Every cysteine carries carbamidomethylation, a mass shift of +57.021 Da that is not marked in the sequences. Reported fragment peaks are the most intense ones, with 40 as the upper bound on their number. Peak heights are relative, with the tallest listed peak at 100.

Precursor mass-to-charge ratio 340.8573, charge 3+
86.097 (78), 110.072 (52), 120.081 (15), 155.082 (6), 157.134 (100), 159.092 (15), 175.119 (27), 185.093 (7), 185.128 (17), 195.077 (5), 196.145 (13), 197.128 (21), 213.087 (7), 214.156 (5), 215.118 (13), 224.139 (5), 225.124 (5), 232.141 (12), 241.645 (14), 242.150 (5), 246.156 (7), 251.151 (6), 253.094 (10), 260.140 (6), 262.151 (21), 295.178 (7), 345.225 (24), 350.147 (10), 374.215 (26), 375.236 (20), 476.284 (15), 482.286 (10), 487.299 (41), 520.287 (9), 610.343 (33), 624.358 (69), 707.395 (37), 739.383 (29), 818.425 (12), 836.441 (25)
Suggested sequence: AIPDHLQAR
Confidence: very strong, 99%
Monoisotopic mass: 1019.5512 Da; Error: -1.1 ppm; Intensity explained: 63%; Backbone bonds with an ion: 7 of 8; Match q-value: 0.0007; Protein match: Bifunctional purine biosynthetic protein ADE5,7 (ADE57, P07244); Position in protein: 710-718; Measured neutral mass: 1019.550 Da
Matched peaks:
86.097 Imm-L/I
110.072 Imm-H
157.134 a2
175.119 y1
185.093 int. PD-CO
185.128 b2
213.087 int. PD
214.156 int. LQ-CO
242.150 int. LQ
246.156 y2
251.151 int. HL
253.094 int. DH
350.147 int. PDH
374.215 y3
487.299 y4
624.358 y5
739.383 y6
818.425 y7-H2O
836.441 y7

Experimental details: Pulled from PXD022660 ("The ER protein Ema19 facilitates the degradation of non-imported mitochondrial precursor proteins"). The study's record names Chlamydomonas reinhardtii and Saccharomyces cerevisiae. Yeast grown in full glucose medium, glass-bead lysis, GFP-Trap pull-down, on-bead trypsin digest, C18 stage tips; 30 cm C18 column, 90 min gradient, Q Exactive HF, data-dependent top15 HCD. Sample conditions: material: cell lysate; medium: full medium with 2% glucose; extract: GFP-Trap co-immunoprecipitation, on-bead tryptic digest. The digest was prepared with trypsin. Spectrometer: Q Exactive HF. Where isotope peaks gave a fragment's charge, it was converted to its singly charged m/z.